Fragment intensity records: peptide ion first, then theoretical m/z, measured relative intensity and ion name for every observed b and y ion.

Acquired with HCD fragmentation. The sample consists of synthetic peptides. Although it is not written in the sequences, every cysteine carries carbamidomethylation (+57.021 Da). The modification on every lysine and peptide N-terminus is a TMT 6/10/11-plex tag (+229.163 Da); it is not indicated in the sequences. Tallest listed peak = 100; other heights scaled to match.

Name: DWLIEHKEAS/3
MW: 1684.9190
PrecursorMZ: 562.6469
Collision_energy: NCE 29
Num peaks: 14
106.050 2 y1
345.197 27 b1
400.727 51 y5 2+
465.248 17 y6 2+
512.277 56 b6 2+
521.790 10 y7 2+
531.276 32 b2
644.361 100 b3
663.387 54 y4
690.906 8 b7 2+
757.445 52 b4
800.446 37 y5
886.487 62 b5
929.489 27 y6

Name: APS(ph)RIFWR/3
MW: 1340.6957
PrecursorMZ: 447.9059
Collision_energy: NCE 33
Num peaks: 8
175.119 100 y1
254.637 16 y3 2+
301.207 69 b1
311.179 7 y4 2+
361.198 49 y2
389.230 20 y5 2+
508.267 96 y3
621.351 49 y4

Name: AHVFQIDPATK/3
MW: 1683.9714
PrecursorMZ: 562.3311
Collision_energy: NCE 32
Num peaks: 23
219.637 2 b2 2+
269.171 11 b3 2+
301.207 3 b1
323.210 28 y4 2+
342.705 15 b4 2+
376.276 11 y1
380.724 3 y5 2+
406.734 68 b5 2+
437.266 1 y6 2+
438.266 29 b2
463.276 5 b6 2+
477.323 29 y2
520.790 32 b7 2+
537.335 33 b3
548.361 19 y3
645.413 100 y4
684.403 30 b4
760.440 25 y5
812.462 15 b5
873.524 8 y6
925.546 4 b6
1001.583 1 y7
1040.573 16 b7

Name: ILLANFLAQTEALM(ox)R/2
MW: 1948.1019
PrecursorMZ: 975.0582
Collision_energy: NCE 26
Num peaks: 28
175.119 21 y1
322.154 6 y2
343.254 100 b1
435.238 7 y3
456.338 84 b2
506.276 42 y4
569.422 99 b3
635.318 9 y5
640.460 68 b4
736.366 21 y6
754.502 27 b5
803.935 5 y14 2+
864.424 23 y7
935.461 44 y8
1014.655 57 b7
1048.546 32 y9
1085.692 34 b8
1195.614 18 y10
1213.751 22 b9
1309.657 54 y11
1314.798 12 b10
1380.694 58 y12
1443.841 29 b11
1493.778 44 y13
1514.878 13 b12
1606.862 58 y14
1627.962 13 b13
1774.997 10 b14

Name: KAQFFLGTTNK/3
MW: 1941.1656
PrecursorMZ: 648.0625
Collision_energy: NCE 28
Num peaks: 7
393.766 25 b3 2+
467.300 50 b4 2+
540.834 100 b5 2+
597.376 100 b6 2+
625.887 50 b7 2+
676.411 25 b8 2+
749.435 75 y5

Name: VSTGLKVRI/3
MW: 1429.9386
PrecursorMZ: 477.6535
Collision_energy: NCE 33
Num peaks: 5
329.239 13 b1
522.845 100 b6 2+
551.861 33 y8 2+
572.379 40 b7 2+
574.340 27 b4

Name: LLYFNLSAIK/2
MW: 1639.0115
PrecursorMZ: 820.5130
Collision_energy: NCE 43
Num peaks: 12
343.254 100 b1
376.276 57 y1
456.338 86 b2
489.360 25 y2
560.397 24 y3
619.402 41 b3
647.429 24 y4
760.513 12 y5
766.470 16 b4
874.556 13 y6
880.513 40 b5
993.597 12 b6